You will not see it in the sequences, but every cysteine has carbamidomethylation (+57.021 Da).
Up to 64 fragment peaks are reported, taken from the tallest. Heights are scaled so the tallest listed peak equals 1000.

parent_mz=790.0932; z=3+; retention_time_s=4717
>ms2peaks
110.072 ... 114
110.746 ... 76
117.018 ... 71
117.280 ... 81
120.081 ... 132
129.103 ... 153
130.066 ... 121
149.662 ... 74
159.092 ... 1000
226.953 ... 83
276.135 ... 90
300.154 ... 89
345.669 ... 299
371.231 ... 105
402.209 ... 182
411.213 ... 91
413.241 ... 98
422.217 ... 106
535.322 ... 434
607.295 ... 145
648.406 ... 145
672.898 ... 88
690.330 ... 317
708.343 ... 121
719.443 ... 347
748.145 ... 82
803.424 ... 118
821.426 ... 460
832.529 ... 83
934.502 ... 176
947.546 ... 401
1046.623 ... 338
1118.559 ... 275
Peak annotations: imm(H) (110.072), imm(F) (120.081), y1-H2O (129.103), imm(W) (159.092), int(FQ) (276.135), int(DIA) (300.154), b7-H2O²⁺ (345.669), y3-NH3 (371.231), b8-H2O²⁺ (402.209), b8²⁺ (411.213), int(DIAI) (413.241), b4 (422.217), y4 (535.322), b6 (607.295), y5 (648.406), b7-H2O (690.330), b7 (708.343), y6 (719.443), b8-H2O (803.424), b8 (821.426), y7 (832.529), b9 (934.502), y8 (947.546), y9 (1046.623), b11-H2O (1118.559)
Ranked matches:
1. HNAVNATLIDSWVDIAIFQLK (99%)
Mass error: -0.4 ppm
Matched intensity: 90%
Backbone bonds with an ion: 11 of 20
Source protein: Aminoacyl tRNA synthase complex-interacting multifunctional protein 2 (AIMP2, Q13155)
Residues: 225-245
Order not shown by the fragments: H1-V4, N5-A6, D10-W12, F18-K21

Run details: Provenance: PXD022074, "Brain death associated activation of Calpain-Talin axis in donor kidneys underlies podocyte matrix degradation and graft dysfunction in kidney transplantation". The analysed material came from Homo sapiens. Protein digestion was performed with trypsin. Data were collected on Q Exactive HF.